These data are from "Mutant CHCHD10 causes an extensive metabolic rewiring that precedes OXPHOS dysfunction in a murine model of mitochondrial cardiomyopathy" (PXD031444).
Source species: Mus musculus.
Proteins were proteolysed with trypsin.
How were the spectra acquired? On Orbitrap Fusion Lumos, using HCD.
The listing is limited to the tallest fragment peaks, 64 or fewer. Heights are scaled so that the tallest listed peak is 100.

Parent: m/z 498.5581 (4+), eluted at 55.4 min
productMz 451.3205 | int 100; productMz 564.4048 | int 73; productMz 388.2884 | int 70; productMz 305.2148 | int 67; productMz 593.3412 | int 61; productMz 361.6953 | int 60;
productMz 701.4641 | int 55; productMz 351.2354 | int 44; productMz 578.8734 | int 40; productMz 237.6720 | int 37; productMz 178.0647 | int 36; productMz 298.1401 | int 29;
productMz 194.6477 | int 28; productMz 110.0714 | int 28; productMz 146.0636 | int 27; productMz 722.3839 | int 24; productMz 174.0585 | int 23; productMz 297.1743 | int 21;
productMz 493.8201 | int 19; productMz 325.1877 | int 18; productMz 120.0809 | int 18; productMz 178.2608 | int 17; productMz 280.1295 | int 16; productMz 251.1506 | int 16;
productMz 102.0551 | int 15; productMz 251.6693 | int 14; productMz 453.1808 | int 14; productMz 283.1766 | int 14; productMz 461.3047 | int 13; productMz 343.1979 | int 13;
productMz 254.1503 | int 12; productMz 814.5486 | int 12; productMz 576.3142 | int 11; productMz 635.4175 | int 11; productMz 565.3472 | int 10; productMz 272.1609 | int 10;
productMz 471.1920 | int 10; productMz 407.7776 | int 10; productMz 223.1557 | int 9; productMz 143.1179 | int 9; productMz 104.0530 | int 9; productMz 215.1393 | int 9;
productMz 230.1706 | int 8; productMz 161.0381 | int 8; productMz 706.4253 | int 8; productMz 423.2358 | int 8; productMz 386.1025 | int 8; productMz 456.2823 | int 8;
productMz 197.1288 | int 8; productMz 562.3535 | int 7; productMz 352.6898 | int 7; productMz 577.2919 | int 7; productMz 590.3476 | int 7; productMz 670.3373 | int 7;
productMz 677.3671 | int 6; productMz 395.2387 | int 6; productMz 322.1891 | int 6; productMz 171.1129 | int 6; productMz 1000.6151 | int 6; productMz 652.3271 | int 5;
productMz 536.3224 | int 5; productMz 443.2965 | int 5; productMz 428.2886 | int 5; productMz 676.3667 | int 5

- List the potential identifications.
  C(cam)K(tmtpro)ELGITALHIK(tmtpro)
Estimated confidence: 0.99

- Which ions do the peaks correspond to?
  451.3205 [y1 +K(tmtpro)] | 564.4048 [y2 +I] | 701.4641 [y3 +H] | 351.2354 [y3 2+] | 814.5486 [y4 +L] | 407.7776 [y4 2+] | 443.2965 [y5 2+ +A] | 493.8201 [y6 2+ +T] | 578.8734 [y8 2+ +GI] | 635.4175 [y9 2+ +L] | 593.3412 [b2 +C(cam)K(tmtpro)] | 297.1743 [b2 2+] | 722.3839 [b3 +E] | 361.6953 [b3 2+] | 576.3142 [b2-NH3] | 352.6898 [b3-H2O 2+] | 565.3472 [a2] | 143.1179 [internal LG-CO] | 171.1129 [internal LG] | 197.1288 [internal IT-H2O] | 215.1393 [internal IT] | 223.1557 [internal LH-CO] | 251.1506 [internal LH] | 254.1503 [internal GIT-H2O] | 272.1609 [internal GIT] | 322.1891 [internal ALH] | 343.1979 [internal GITA] | 423.2358 [internal TALH] | 562.3535 [internal K(tmtpro)E] | 102.0551 [imm E] | 110.0714 [imm H] | 305.2148 [tag ion]

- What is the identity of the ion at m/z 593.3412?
  The peak at m/z 593.3412 belongs to b2, i.e. the first 2 residues (CK), charge 1+.

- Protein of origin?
  Small ribosomal subunit protein uS11 (Rps14, P62264), residues 85 to 96.

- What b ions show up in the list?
  b2 and b3.

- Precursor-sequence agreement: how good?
  Error +6.9 ppm vs. calculated m/z 498.5546.